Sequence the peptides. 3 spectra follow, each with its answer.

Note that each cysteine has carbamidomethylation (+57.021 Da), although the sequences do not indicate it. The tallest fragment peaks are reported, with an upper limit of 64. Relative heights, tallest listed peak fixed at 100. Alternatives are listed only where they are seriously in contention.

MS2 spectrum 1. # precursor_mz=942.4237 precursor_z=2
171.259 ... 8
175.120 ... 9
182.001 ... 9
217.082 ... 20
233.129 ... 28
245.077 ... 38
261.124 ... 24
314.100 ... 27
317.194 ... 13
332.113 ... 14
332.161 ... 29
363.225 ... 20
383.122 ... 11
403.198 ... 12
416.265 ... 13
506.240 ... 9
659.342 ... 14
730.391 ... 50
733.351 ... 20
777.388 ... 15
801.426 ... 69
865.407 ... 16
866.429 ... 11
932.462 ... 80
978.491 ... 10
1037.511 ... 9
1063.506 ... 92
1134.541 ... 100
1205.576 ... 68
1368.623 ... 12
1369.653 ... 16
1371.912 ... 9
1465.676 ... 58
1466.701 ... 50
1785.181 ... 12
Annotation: [(175.120, "y1 +R"), (317.194, "y3 +AA"), (416.265, "y4 +V"), (659.342, "y6 +QD"), (730.391, "y7 +A"), (801.426, "y8 +A"), (932.462, "y9 +M"), (1063.506, "y10 +M"), (1134.541, "y11 +A"), (1205.576, "y12 +A"), (1368.623, "y13 +Y"), (1465.676, "y14 +P"), (733.351, "y14++"), (245.077, "b2 +DE"), (332.113, "b3 +S"), (314.100, "b3-H2O"), (217.082, "a2"), (233.129, "int(PY-CO)"), (261.124, "int(PY)"), (332.161, "int(PYA)"), (403.198, "int(PYAA)")]
Proposed peptides:
1) DESSPYAAMMAAQDVAAR - 0.99
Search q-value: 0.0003

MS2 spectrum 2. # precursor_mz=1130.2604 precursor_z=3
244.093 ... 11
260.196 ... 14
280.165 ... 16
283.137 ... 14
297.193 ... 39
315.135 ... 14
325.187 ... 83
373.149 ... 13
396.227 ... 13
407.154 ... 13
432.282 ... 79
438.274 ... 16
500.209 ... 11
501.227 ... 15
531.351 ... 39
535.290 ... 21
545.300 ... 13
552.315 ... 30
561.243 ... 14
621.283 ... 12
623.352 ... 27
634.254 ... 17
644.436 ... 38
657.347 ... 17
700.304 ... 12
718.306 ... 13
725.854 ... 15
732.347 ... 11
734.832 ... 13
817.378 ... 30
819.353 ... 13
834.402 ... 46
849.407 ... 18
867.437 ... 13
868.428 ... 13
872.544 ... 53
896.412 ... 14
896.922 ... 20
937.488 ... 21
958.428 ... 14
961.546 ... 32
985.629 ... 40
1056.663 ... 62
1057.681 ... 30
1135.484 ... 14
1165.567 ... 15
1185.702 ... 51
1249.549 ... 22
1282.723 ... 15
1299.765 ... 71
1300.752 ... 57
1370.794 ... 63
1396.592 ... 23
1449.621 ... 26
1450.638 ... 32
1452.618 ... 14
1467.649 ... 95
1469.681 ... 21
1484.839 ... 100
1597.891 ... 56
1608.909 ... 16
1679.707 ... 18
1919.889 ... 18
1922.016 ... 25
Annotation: [(260.196, "y2 +IK"), (432.282, "y4 +TA"), (531.351, "y5 +V"), (644.436, "y6 +L"), (872.544, "y8 +DL"), (985.629, "y9 +L"), (1056.663, "y10 +A"), (1185.702, "y11 +E"), (1299.765, "y12 +N"), (1370.794, "y13 +A"), (1484.839, "y14 +N"), (1597.891, "y15 +L"), (961.546, "y18++ +PNI"), (621.283, "b6"), (834.402, "b8 +NV"), (1135.484, "b11 +GDE"), (1249.549, "b13 +GG"), (1396.592, "b14 +F"), (1467.649, "b15 +A"), (1282.723, "y12-NH3"), (718.306, "b7-NH3"), (817.378, "b8-NH3"), (1449.621, "b15-H2O"), (1450.638, "b15-NH3"), (244.093, "int(NE)"), (325.187, "int(PNI)"), (396.227, "int(APNI)"), (438.274, "int(PNIL)"), (552.315, "int(PNILN)"), (623.352, "int(PNILNA)")]
Proposed peptides:
1) YGIDATNVGDEGGFAPNILNANEALDLLVTAIK - 0.90
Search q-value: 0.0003

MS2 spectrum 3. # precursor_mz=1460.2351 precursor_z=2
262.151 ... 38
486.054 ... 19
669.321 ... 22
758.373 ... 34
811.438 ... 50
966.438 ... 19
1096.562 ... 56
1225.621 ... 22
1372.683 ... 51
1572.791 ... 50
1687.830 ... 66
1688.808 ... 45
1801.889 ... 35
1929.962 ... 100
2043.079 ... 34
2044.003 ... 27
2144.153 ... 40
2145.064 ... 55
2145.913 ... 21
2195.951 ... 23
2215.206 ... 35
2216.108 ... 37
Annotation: [(262.151, "y2 +SR"), (811.438, "y7"), (1096.562, "y10 +GID"), (1225.621, "y11 +E"), (1372.683, "y12 +F"), (1572.791, "y14 +SL"), (1687.830, "y15 +D"), (1929.962, "y17 +EI"), (2043.079, "y18 +I"), (758.373, "b8-H2O")]
Proposed peptides:
1) TLSSSTQATIEIDSLFEGIDYSVTVSR - 0.90
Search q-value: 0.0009

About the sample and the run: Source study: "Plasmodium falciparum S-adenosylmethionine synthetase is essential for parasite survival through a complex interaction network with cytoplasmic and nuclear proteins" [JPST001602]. Sample details: organism: Plasmodium falciparum; strain: NF54; extract: streptavidin pull-down of biotinylated proteins; method: nanoLC-MS/MS Orbitrap Exploris 480 DDA positive mode. Protease: trypsin. Acquired with HCD fragmentation.